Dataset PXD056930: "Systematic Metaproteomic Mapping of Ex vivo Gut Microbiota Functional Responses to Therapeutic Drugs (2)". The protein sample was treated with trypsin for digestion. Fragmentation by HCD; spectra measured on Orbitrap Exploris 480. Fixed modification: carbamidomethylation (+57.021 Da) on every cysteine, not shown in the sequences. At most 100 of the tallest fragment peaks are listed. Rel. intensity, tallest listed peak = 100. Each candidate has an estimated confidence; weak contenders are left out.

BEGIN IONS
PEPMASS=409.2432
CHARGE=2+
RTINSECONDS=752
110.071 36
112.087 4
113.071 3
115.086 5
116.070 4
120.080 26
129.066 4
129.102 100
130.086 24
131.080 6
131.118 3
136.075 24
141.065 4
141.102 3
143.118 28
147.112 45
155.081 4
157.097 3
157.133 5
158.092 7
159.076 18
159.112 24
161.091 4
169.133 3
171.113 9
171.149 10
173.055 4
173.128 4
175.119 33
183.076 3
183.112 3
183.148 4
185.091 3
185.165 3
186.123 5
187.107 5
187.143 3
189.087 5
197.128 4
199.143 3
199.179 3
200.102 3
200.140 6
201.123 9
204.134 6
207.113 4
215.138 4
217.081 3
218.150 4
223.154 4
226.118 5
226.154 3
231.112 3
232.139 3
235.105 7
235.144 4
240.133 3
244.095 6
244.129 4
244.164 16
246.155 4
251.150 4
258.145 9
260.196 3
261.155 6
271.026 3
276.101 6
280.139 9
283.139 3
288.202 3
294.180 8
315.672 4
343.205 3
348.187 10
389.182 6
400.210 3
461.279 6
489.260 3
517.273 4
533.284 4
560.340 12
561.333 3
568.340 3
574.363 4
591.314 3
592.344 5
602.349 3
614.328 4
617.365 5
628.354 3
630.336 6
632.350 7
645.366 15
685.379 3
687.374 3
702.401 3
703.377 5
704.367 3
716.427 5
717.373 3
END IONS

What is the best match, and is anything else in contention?
TGVVLSNK (99%)

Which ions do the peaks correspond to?
129.102 (y1-H2O), 147.112 (y1), 130.086 (y1-NH3), 159.076 (b2), 560.340 (y5), 348.187 (y3), 258.145 (b3), 131.080 (a2), 261.155 (y2), 716.427 (y7), 141.065 (b2-H2O), 244.129 (y2-NH3), 240.133 (b3-H2O)

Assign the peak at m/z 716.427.
The ion y7 accounts for m/z 716.427: the last 7 residues (GVVLSNK), charge 1+.